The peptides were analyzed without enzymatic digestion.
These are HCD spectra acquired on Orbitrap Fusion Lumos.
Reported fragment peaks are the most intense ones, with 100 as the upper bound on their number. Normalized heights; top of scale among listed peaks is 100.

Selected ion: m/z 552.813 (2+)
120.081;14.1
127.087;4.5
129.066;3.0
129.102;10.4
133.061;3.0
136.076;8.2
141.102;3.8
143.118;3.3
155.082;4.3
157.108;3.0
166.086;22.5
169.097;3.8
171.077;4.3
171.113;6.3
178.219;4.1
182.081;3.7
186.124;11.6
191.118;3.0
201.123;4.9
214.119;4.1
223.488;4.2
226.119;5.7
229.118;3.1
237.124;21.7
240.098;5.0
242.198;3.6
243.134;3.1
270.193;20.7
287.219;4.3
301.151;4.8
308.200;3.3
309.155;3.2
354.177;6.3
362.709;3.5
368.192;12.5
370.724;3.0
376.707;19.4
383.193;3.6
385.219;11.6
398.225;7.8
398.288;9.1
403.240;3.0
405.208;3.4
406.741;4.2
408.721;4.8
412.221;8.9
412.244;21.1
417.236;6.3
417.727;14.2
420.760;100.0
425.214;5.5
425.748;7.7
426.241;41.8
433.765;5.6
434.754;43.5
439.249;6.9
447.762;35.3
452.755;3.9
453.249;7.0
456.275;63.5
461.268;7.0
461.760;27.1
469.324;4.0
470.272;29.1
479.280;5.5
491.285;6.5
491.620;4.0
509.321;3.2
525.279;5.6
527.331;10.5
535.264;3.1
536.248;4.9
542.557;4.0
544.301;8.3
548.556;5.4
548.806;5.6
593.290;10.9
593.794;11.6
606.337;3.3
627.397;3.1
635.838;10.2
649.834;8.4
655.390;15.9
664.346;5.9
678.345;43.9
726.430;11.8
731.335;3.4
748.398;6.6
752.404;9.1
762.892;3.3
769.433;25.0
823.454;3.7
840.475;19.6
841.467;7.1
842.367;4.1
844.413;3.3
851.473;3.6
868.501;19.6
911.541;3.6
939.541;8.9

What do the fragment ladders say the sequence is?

The precursor at m/z 552.813 with charge 2+ has a neutral mass of 1103.611 Da.

Start at 1.007 (a proton) and follow the b series from the N-terminus:
b2 270.193: +269.186 = perhaps L/I + R (order unknown)
b3 398.288: +128.095 = K
b4 527.331: +129.043 = E
b5 655.390: +128.059 = Q
b6 769.433: +114.043 = N
b7 868.501: +99.068 = V
b8 939.541: +71.040 = A
The whole peptide (MH+ - H2O) lies 147.07 above the last b ion, matching F

Putting the steps together: [gap 269.186]KEQNVAF. This is not a full sequence.

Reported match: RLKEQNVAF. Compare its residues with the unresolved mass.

269.186: RL, 269.185 by calculation
The whole peptide comes to 1103.609 Da, against 1103.611 measured.

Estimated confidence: 99%
Fragment matches: 120.08 imm. F, 166.09 y1+, 237.12 y2+, 242.20 a2+, 270.19 b2+, 376.71 b6-NH3++, 385.22 b6++, 398.29 b3+, 425.75 b7-H2O++, 426.24 b7-NH3++, 434.75 b7++, 461.27 b8-H2O++, 461.76 b8-NH3++, 470.27 b8++, 509.32 b4-H2O+, 527.33 b4+, 544.30 precursor-NH3++, 627.40 a5+, 655.39 b5+, 752.40 b6-NH3+, 769.43 b6+, 851.47 b7-NH3+, 868.50 b7+, 911.54 a8+, 939.54 b8+